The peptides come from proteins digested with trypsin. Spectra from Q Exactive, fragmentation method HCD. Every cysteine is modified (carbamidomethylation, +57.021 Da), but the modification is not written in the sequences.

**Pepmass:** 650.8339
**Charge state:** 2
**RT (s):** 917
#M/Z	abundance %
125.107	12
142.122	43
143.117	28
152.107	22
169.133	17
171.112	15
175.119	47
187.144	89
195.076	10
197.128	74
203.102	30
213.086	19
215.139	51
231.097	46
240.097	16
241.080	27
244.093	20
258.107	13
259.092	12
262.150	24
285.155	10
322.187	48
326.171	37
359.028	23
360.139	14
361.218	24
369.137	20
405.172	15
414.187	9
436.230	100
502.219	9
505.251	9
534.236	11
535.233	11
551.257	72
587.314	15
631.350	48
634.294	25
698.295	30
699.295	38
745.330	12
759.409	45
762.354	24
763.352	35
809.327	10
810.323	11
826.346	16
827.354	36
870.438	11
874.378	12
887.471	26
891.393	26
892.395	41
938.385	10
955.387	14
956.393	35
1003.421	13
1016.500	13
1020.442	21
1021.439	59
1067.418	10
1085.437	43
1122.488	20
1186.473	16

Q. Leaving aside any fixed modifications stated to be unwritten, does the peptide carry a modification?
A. Negative.

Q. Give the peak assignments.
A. 175.119 is y1, 262.150 is y2, 361.218 is y3, 631.350 is y6, 759.409 is y7, 887.471 is y8, 1016.500 is y9, 171.112 is b2, 285.155 is b3, 870.438 is y8-NH3, 143.117 is a2

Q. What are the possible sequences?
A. GLNEQQGNVVSR, probability 99%

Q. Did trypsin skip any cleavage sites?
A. Zero.

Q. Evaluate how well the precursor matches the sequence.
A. +0.1 ppm, based on a calculated m/z of 650.8338.

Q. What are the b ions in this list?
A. b2 and b3.